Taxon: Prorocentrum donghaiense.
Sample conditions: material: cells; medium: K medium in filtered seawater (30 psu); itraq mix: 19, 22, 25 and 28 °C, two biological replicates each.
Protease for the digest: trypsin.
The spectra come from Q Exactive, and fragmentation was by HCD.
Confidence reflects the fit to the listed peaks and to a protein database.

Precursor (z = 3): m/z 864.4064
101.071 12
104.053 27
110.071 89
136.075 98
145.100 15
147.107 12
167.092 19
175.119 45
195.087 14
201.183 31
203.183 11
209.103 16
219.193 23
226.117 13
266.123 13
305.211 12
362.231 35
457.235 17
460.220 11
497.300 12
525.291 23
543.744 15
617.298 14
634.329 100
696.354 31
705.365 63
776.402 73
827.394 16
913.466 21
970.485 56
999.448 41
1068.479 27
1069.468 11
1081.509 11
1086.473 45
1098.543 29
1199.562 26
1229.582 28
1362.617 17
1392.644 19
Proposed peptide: (itraq8)-GYGGGMGDSIYMQGHAAPGAYAR - 0.99
Theoretical neutral mass: 2590.2000 Da | Error: -1.0 ppm | Bond coverage: 15 of 22 | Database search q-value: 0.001 | Neutral mass: 2590.197 Da | Order not fixed by the main ion series: G7-D8, P18-A22
Fragment ions: 101.071 Imm-Q, 104.053 Imm-M, 110.071 Imm-H, 136.075 Imm-Y, 167.092 internal-GH-28, 175.119 y1, 195.087 internal-GH, 209.103 internal-HA, 226.117 internal-APG, 266.123 internal-GHA, 305.211 whole tag, 362.231 b1, 457.235 y9(2+), 460.220 internal-PGAYA, 497.300 a2, 525.291 b2, 617.298 y6-17, 634.329 y6, 696.354 b5, 705.365 y7, 776.402 y8, 827.394 b6, 913.466 y9, 970.485 y10, 999.448 b8, 1068.479 b9-18, 1081.509 y11-17, 1086.473 b9, 1098.543 y11, 1199.562 b10, 1229.582 y12, 1362.617 b11, 1392.644 y13